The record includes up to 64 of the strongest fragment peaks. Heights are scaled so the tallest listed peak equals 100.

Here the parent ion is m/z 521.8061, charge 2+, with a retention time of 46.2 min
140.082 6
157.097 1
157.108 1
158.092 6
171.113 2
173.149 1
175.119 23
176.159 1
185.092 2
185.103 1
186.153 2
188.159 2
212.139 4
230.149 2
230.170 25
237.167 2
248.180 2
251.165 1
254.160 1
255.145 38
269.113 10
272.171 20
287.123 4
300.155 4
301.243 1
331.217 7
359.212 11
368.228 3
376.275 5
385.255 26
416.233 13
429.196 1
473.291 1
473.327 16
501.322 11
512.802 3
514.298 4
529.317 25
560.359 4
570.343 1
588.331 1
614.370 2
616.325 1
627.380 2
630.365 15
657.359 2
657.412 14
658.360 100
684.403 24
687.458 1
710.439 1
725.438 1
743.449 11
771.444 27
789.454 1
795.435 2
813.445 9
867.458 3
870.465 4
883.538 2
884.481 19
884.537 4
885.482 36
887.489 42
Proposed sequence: (+229.16)-EGIEIPR [0.99]
Calculated monoisotopic mass: 1041.6021 Da
Bonds covered: 6 of 6
Neutral mass: 1041.598 Da
Residues whose order the peaks leave open: none
Assigned peaks:
140.082 6 unassigned
157.097 1 unassigned
157.108 1 y1-H2O
158.092 6 y1-NH3
171.113 2 int(GI)
173.149 1 unassigned
175.119 23 y1
176.159 1 unassigned
185.092 2 unassigned
185.103 1 unassigned
186.153 2 unassigned
188.159 2 unassigned
212.139 4 unassigned
230.149 2 unassigned
230.170 25 whole tag
237.167 2 unassigned
248.180 2 unassigned
251.165 1 unassigned
254.160 1 y2-H2O
255.145 38 y2-NH3
269.113 10 unassigned
272.171 20 y2
287.123 4 unassigned
300.155 4 int(GIE)
301.243 1 unassigned
331.217 7 a1
359.212 11 b1
368.228 3 y3-NH3
376.275 5 unassigned
385.255 26 y3
416.233 13 b2
429.196 1 unassigned
473.291 1 unassigned
473.327 16 unassigned
501.322 11 a3
512.802 3 precursor-H2O++
514.298 4 y4
529.317 25 b3
560.359 4 unassigned
570.343 1 unassigned
588.331 1 unassigned
614.370 2 unassigned
616.325 1 unassigned
627.380 2 y5
630.365 15 a4
657.359 2 unassigned
657.412 14 unassigned
658.360 100 b4
684.403 24 y6
687.458 1 unassigned
710.439 1 unassigned
725.438 1 unassigned
743.449 11 a5
771.444 27 b5
789.454 1 unassigned
795.435 2 unassigned
813.445 9 unassigned
867.458 3 unassigned
870.465 4 unassigned
883.538 2 unassigned
884.481 19 unassigned
884.537 4 unassigned
885.482 36 unassigned
887.489 42 unassigned

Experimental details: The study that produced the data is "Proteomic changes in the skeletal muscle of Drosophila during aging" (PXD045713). The origin of the sample is Drosophila melanogaster. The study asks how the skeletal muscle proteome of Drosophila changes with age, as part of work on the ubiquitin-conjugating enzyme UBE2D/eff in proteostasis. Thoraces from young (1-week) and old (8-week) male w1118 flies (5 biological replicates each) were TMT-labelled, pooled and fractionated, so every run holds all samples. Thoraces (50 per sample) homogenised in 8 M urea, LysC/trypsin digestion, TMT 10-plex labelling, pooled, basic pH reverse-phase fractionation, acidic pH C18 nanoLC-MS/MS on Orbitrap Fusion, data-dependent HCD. Recorded for this sample: run type: fraction series; strain: w1118; material: thorax (skeletal muscle), male; mixed conditions: age 1 week and 8 weeks; fraction: 5. Protein cleavage by trypsin. Precursors were fragmented using HCD; instrument: Orbitrap Fusion.